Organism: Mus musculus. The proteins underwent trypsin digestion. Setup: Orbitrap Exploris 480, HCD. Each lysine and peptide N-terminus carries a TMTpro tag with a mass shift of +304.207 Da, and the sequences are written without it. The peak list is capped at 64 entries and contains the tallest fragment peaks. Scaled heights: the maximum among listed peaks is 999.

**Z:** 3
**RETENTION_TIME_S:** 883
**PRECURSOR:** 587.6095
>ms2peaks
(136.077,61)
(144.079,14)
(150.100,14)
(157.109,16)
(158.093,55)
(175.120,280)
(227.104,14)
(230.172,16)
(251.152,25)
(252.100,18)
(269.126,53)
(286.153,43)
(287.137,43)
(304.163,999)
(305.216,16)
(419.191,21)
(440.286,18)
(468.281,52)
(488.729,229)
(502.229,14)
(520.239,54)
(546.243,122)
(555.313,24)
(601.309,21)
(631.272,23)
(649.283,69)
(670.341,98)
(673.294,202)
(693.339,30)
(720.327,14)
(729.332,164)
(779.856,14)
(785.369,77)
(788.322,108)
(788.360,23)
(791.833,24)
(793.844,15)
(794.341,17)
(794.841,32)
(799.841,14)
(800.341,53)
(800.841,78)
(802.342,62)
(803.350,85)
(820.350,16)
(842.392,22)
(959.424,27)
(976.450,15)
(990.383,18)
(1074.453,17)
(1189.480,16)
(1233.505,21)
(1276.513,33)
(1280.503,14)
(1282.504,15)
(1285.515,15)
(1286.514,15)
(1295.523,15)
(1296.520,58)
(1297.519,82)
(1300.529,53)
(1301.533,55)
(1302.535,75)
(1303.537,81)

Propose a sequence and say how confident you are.
YSDDGNRETDER [0.99]

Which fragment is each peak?
immonium Y: 136.077
y1-18: 157.109
y1-17: 158.093
y1: 175.120
y2-18: 286.153
y2-17: 287.137
y2: 304.163
intact tag: 305.216
y3: 419.191
a1: 440.286
b1: 468.281
y8^2+: 488.729
y4-18: 502.229
y4: 520.239
y9^2+: 546.243
b2: 555.313
y5-18: 631.272
y5: 649.283
b3: 670.341
b10-18^2+: 720.327
b10^2+: 729.332
b4: 785.369
y6-17: 788.360
b5: 842.392
y8-17: 959.424
y8: 976.450
y9-17: 1074.453
y10-17: 1189.480
y11-17: 1276.513

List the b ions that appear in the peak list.
b1, b2, b3, b4, b5 and b10.

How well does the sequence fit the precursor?
+7.5 ppm, based on a calculated m/z of 587.6051.